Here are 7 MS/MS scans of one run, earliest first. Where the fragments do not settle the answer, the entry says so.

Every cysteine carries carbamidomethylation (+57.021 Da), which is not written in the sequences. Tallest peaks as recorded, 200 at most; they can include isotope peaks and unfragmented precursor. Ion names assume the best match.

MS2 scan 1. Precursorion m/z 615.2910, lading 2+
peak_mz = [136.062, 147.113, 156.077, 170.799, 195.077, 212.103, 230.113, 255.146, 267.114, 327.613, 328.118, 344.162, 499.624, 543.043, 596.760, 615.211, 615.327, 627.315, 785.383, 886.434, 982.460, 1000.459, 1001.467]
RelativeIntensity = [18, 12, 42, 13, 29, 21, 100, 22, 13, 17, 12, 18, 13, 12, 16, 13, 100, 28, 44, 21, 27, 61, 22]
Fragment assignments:
156.08: y1
212.10: b2-H2O
230.11: b2
255.15: y2
344.16: b3
627.32: y6
785.38: y8
886.43: y9
982.46: y10-H2O
1000.46: y10
1001.47: y10+i
Call: TQNTGTGSVEVH
Probability correct: 99%

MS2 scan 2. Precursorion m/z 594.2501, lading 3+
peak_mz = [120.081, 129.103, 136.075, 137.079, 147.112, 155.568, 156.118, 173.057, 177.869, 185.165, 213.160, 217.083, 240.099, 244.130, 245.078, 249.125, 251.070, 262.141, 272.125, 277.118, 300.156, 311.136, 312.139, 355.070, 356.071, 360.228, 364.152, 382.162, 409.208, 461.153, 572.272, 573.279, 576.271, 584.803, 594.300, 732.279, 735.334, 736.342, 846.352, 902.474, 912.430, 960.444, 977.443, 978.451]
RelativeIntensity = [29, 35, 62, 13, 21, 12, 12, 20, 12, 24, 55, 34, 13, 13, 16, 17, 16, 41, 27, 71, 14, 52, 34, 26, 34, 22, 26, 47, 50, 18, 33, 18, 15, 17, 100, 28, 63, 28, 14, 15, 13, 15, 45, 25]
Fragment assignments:
120.08: imm. F
129.10: y1-H2O
136.08: imm. Y
137.08: imm. Y+i
147.11: y1
173.06: b2
217.08: internal-TD
244.13: a3
245.08: internal-DE
262.14: y2
272.13: b3
409.21: y3
461.15: internal-TDED
572.27: y4
573.28: y4+i
732.28: b7
735.33: y5
736.34: y5+i
846.35: y6-NH3
977.44: y8
978.45: y8+i
Call: DGVTDEDAGGQYYFDK selected as M+1
Probability correct: 99%

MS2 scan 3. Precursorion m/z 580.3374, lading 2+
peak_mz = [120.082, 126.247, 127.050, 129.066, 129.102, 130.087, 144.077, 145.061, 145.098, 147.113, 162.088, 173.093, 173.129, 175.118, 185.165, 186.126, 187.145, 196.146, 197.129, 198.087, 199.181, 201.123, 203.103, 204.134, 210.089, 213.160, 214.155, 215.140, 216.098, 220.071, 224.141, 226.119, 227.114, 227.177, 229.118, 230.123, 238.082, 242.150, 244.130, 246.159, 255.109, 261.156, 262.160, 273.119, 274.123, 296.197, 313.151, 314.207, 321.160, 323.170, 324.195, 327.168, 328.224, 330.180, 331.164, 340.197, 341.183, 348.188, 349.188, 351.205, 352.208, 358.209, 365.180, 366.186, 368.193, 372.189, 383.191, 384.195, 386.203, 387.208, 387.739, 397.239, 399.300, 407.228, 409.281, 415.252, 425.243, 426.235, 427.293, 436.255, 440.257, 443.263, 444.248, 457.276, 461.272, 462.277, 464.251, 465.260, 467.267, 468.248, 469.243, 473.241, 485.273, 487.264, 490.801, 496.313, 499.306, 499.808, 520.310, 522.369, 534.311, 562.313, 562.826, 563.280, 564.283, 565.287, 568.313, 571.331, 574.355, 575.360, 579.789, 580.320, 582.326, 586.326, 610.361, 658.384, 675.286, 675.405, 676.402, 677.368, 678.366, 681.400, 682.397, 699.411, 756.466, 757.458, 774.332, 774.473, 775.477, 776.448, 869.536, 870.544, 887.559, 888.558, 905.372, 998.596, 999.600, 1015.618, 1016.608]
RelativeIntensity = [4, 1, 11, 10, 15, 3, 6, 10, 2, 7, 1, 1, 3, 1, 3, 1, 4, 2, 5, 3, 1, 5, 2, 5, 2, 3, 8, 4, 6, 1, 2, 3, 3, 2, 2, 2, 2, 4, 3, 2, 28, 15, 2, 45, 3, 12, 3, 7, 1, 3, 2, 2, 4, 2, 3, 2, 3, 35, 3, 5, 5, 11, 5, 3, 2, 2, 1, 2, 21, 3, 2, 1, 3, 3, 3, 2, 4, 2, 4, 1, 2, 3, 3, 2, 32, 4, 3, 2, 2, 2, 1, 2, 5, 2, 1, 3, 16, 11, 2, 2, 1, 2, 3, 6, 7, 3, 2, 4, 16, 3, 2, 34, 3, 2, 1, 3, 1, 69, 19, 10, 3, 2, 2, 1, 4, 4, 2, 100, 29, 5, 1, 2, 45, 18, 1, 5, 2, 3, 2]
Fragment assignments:
127.05: b2-H2O
129.10: y1-H2O
130.09: y1-NH3
145.06: b2
147.11: y1
173.13: internal-VT-CO
185.17: internal-IV-CO
187.15: internal-TI-CO
197.13: internal-TI-H2O
198.09: internal-SQ-H2O
199.18: internal-IL-CO
201.12: internal-VT
213.16: internal-IV
214.16: internal-QI-CO
215.14: internal-TI
216.10: internal-SQ
227.18: internal-IL
242.15: internal-QI
244.13: y2-NH3
255.11: b3-H2O
261.16: y2
262.16: y2+i
273.12: b3
274.12: b3+i
296.20: internal-IVT-H2O
314.21: internal-IVT
328.22: internal-TIL
330.18: y3-H2O
331.16: y3-NH3
348.19: y3
349.19: y3+i
358.21: a4
368.19: b4-H2O
386.20: b4
387.21: b4+i
387.74: y7^2
427.29: internal-IVTI
443.26: y4-H2O
444.25: y4-NH3
457.28: a5
461.27: y4
462.28: y4+i
467.27: b5-H2O
468.25: b5-NH3
485.27: b5
499.31: y9-H2O^2
499.81: y9-H2O^2+i
568.31: b6-H2O
571.33: parent-H2O^2
574.36: y5
575.36: y5+i
586.33: b6
658.38: y6-NH3
675.41: y6
676.40: y6+i
681.40: b7-H2O
699.41: b7
756.47: y7-H2O
774.47: y7
775.48: y7+i
887.56: y8
888.56: y8+i
998.60: y9-NH3
999.60: y9-NH3+i
1015.62: y9
Call: GSQIVTILSNK
Probability correct: 99%

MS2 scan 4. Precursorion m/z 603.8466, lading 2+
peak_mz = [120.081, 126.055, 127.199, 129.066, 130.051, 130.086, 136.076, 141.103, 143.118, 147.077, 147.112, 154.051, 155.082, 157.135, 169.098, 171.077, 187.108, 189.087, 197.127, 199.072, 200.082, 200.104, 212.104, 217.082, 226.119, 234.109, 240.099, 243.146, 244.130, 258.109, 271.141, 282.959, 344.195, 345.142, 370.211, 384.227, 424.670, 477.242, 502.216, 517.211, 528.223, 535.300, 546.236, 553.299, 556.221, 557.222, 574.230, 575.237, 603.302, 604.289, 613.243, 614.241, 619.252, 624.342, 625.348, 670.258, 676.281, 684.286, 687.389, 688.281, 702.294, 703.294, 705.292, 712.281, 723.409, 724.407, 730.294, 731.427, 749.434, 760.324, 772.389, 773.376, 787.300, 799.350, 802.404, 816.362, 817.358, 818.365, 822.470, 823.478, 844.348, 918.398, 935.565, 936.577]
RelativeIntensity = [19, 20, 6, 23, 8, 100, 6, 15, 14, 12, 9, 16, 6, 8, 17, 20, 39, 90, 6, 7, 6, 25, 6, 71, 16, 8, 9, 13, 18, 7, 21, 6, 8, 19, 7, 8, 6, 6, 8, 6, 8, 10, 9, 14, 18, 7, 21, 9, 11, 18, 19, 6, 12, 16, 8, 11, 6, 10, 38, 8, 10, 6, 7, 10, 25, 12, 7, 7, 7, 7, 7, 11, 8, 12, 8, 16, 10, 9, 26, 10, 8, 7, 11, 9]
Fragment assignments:
120.08: imm. F
129.07: b2
130.09: y1-NH3
147.11: y1
200.10: b3
243.15: a4
271.14: b4
384.23: b5
535.30: y5-H2O
553.30: y5
624.34: y6
625.35: y6+i
723.41: y7
724.41: y7+i
822.47: y8
823.48: y8+i
935.57: y9
Call: GAAALVVAGFTTK selected as M+1
Probability correct: 99%

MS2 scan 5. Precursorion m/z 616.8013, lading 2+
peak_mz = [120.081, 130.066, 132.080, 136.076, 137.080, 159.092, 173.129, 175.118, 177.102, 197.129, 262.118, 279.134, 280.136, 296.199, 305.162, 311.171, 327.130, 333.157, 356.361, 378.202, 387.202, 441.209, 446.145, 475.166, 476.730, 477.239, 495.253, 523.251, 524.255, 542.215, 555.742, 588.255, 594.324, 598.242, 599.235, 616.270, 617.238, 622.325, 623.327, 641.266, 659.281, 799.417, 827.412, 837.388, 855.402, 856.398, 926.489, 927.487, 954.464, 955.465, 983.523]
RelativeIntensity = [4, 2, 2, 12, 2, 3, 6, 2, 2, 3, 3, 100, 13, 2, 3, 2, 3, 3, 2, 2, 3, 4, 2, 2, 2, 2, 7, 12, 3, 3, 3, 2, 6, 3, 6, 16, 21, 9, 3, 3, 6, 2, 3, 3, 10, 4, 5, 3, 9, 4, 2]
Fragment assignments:
120.08: imm. F
136.08: imm. Y
137.08: imm. Y+i
177.10: a2
197.13: internal-PV
262.12: b3
279.13: y2
280.14: y2+i
296.20: internal-PVV
305.16: a4
311.17: internal-GGPV
327.13: internal-PDGG
333.16: b4
378.20: y3
523.25: internal-PDGGPV
524.26: internal-PDGGPV+i
641.27: b8-H2O
659.28: b8
837.39: b10-H2O
855.40: b10
856.40: b10+i
954.46: b11
955.47: b11+i
Call: FGGAPDGGPVVPY
Probability correct: 80%

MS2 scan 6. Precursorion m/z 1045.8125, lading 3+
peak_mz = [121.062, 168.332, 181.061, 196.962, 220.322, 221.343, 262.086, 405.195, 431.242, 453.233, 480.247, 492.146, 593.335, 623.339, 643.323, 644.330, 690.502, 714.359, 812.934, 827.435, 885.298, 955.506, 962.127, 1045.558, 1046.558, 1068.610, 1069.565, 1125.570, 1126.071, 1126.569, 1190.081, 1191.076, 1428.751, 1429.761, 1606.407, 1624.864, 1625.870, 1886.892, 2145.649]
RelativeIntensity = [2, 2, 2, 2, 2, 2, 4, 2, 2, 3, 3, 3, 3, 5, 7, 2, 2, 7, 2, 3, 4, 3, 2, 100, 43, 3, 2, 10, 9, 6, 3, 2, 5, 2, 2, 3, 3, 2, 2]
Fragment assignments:
262.09: b2
431.24: y3
492.15: b4
643.32: y5
644.33: y5+i
714.36: y6
812.93: y14^2
827.44: y7
885.30: b7
955.51: y8
1125.57: y21^2
1126.07: y21^2+i
1126.57: y21^2+2i
1190.08: y22^2
1428.75: y12
1429.76: y12+i
1624.86: y14
1625.87: y14+i
Call: NM(ox)DDTYEPGATQGNPVTCVLQIAPDHFK selected as M+1
Probability correct: 90%

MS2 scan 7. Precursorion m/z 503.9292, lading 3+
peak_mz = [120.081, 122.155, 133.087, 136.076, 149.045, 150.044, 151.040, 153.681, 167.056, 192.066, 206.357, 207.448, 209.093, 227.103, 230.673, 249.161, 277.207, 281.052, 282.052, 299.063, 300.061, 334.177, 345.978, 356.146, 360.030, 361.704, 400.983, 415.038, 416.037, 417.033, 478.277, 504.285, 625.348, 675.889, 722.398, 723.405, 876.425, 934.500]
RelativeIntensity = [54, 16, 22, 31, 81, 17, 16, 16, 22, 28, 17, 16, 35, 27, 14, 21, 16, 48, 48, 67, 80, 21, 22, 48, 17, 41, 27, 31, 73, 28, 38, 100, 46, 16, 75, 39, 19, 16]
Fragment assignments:
120.08: imm. F
136.08: imm. Y
249.16: a2
334.18: b3
356.15: internal-PEE
361.70: y5^2
478.28: y3
625.35: y4
722.40: y5
723.41: y5+i
Call: LYGVPEEPFIW(kyn)R
Probability correct: 40%

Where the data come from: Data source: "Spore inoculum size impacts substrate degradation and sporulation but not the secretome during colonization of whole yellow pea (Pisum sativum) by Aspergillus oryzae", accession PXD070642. The study's record names Lathyrus oleraceus and Aspergillus oryzae RIB40. Conditions of this sample: material: aqueous extract of colonized pea; time: 7 days; medium: whole yellow pea (solid-state fermentation). Cleaved with trypsin. Mass spectrometer used: Orbitrap Exploris 480.